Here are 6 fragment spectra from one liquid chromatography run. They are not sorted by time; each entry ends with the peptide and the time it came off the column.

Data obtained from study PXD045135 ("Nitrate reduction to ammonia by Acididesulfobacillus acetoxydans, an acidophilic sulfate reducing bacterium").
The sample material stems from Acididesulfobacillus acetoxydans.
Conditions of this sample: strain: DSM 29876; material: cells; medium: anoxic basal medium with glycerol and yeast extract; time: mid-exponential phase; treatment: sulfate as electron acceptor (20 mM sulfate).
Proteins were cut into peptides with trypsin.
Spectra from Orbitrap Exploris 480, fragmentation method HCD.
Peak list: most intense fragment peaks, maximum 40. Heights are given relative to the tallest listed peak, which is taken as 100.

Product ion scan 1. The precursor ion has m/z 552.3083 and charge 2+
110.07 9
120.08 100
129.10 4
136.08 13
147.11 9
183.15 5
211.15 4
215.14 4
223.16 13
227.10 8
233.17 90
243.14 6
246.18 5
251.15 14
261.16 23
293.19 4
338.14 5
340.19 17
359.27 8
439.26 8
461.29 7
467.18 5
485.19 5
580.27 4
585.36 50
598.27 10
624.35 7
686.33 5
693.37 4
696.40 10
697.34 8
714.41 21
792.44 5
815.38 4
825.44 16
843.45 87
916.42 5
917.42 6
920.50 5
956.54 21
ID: FLEEPELVK, 99%
Identified fragments: 120.08 is F immonium, 129.10 is y1-H2O+, 147.11 is y1+, 215.14 is internal LE-CO, 227.10 is internal EP, 233.17 is a2+, 243.14 is internal LE, 246.18 is y2+, 261.16 is b2+, 293.19 is y5++, 340.19 is internal PEL, 359.27 is y3+, 439.26 is internal PELV, 485.19 is internal EEPE, 585.36 is y5+, 696.40 is y6-H2O+, 714.41 is y6+, 825.44 is y7-H2O+, 843.45 is y7+, 956.54 is y8+
RT: 24.2 min

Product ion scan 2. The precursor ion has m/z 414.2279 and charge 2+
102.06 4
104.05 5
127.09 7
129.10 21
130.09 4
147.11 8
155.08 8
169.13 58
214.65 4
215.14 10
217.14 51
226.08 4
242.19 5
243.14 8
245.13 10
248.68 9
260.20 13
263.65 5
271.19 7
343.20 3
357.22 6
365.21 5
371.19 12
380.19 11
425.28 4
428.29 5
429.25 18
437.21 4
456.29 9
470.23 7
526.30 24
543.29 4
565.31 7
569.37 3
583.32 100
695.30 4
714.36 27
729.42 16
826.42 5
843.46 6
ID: LMGPPGAGK, 99%
Identified fragments: 104.05 is M immonium, 127.09 is internal GP-CO, 129.10 is y1-H2O+, 130.09 is y1-NH3+, 147.11 is y1+, 155.08 is internal GP, 217.14 is a2+, 245.13 is b2+, 263.65 is y6++, 380.19 is internal PPGAG, 429.25 is y5+, 526.30 is y6+, 583.32 is y7+, 714.36 is y8+
RT: 18.1 min

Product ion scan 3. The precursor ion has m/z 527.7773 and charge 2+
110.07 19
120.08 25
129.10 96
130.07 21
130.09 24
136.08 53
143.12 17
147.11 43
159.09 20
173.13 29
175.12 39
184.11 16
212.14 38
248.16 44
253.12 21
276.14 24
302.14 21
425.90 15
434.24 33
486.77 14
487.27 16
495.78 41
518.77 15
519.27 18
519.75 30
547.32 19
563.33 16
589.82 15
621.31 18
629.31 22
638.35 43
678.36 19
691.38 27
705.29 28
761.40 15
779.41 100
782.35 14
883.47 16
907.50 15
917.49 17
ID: M[+15.9949]KTMIWTK, 99%
Identified fragments: 129.10 is y1-H2O+, 130.09 is y1-NH3+, 147.11 is y1+, 159.09 is W immonium, 212.14 is b2-CH4SO+, 248.16 is y2+, 276.14 is b2+, 434.24 is y3+, 495.78 is prec-CH4SO++, 518.77 is prec-H2O++, 519.27 is prec-NH3++, 547.32 is y4+, 621.31 is b5+, 678.36 is y5+, 761.40 is y6-H2O+, 779.41 is y6+, 907.50 is y7+
RT: 12.7 min

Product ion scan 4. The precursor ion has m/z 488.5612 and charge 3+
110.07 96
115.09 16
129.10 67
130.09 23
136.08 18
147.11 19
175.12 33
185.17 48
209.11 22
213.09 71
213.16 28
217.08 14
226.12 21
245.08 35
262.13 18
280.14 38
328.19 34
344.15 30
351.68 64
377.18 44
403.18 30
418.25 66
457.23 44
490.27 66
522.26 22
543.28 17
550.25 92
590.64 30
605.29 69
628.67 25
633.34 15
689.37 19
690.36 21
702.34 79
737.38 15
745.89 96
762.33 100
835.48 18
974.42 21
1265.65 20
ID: MRDFPDPDISDR, 99%
Identified fragments: 175.12 is y1+, 351.68 is y6++, 377.18 is y3+, 403.18 is b3+, 490.27 is y4+, 550.25 is b4+, 605.29 is y5+, 702.34 is y6+, 762.33 is b6+, 974.42 is b8+
RT: 19.9 min

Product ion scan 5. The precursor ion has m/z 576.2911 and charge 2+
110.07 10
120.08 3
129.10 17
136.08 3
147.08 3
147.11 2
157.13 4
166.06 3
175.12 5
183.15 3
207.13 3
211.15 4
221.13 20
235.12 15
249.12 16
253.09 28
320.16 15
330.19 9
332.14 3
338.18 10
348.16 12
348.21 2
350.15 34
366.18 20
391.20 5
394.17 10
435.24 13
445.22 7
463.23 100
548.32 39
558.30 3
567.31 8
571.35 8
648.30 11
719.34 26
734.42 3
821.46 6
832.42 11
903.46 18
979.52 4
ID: TFAIAAADESR, 99%
Identified fragments: 120.08 is F immonium, 175.12 is y1+, 221.13 is a2+, 249.12 is b2+, 320.16 is b3+, 391.20 is y3+, 648.30 is y6+, 719.34 is y7+, 832.42 is y8+, 903.46 is y9+
RT: 18.7 min

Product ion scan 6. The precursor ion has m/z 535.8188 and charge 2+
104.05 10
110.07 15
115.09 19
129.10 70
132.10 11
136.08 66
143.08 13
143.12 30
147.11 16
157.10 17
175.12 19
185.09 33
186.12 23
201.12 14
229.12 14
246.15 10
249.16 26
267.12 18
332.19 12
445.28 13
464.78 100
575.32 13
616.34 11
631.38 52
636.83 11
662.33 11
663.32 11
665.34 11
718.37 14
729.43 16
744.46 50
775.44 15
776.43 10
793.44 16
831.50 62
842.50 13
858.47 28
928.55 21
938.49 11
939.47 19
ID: AAPSLSVLNAK, 99%
Identified fragments: 115.09 is a2+, 129.10 is y1-H2O+, 143.08 is b2+, 147.11 is y1+, 201.12 is y2-NH3+, 332.19 is y3+, 445.28 is y4+, 464.78 is y9++, 631.38 is y6+, 744.46 is y7+, 831.50 is y8+, 928.55 is y9+
RT: 20.9 min